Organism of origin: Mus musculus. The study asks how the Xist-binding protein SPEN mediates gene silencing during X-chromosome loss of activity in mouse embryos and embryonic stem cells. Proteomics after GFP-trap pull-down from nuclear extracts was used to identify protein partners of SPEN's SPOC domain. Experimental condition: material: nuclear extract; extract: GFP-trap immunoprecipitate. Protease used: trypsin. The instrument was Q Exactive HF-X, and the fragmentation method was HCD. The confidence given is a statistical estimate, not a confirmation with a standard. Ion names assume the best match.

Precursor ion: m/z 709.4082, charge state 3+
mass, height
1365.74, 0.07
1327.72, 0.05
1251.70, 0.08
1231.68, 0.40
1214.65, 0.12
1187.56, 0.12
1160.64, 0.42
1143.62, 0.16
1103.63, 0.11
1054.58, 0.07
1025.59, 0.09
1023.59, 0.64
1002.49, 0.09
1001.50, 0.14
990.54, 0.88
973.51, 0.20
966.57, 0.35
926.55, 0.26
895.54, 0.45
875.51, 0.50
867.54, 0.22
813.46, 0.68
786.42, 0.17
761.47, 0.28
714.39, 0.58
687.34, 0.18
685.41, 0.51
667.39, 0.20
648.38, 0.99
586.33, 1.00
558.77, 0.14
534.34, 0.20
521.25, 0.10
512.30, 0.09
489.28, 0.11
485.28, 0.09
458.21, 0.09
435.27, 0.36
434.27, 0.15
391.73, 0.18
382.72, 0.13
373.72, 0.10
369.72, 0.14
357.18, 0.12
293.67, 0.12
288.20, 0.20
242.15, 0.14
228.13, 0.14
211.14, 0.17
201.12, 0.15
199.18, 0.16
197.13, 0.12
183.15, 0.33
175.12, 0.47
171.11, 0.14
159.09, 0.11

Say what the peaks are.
[(175.12, "y1"), (288.20, "y2"), (435.27, "y3"), (534.34, "y4"), (648.38, "y5"), (761.47, "y6"), (875.51, "y7"), (990.54, "y8"), (1103.63, "y9"), (1160.64, "y10"), (1231.68, "y11"), (228.13, "b2"), (685.41, "b6"), (391.73, "b7^2+"), (895.54, "b8"), (966.57, "b9"), (1023.59, "b10"), (512.30, "b10^2+"), (1251.70, "b12"), (1365.74, "b13"), (973.51, "y8-NH3"), (1143.62, "y10-NH3"), (1214.65, "y11-NH3"), (667.39, "b6-H2O"), (382.72, "b7-H2O^2+"), (867.54, "a8"), (171.11, "int GL"), (183.15, "int PI-CO"), (201.12, "int LS"), (211.14, "int PI"), (242.15, "int IAG"), (357.18, "int AGLD")]

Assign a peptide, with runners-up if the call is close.
INRLSTPIAGLDNINVFLR (prob. 0.99)